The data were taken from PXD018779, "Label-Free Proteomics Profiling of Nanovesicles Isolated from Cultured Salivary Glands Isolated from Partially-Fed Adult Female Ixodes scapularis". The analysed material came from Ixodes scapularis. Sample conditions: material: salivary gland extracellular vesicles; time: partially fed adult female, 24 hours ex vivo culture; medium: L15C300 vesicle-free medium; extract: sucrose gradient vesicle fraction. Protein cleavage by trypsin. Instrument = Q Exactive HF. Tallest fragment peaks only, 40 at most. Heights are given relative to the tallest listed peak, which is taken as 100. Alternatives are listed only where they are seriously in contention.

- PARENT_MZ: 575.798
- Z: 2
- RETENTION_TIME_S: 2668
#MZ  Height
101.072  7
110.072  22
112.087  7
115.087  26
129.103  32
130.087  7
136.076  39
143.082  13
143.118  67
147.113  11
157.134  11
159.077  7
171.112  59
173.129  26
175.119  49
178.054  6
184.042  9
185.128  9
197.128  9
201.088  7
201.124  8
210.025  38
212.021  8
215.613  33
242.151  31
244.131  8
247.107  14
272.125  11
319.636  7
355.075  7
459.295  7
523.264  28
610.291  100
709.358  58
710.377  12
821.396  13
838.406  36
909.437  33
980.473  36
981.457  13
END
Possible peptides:
* AVAAEVSGAYGR 99%
Modified residues: none | Intensity explained: 65% | Protein: Uncharacterized protein (IscW_ISCW009032, B7Q381) | Location: 1536-1547
Ion assignments: imm. R-NH3 (112.087); internal AA-CO (115.087); imm. Y (136.076); internal AA (143.082); a2 (143.118); b2 (171.112); y1 (175.119); internal AE (201.088); b3 (242.151); internal AAE (272.125); y5 (523.264); y6 (610.291); y7 (709.358); y8 (838.406); y9 (909.437); y10 (980.473)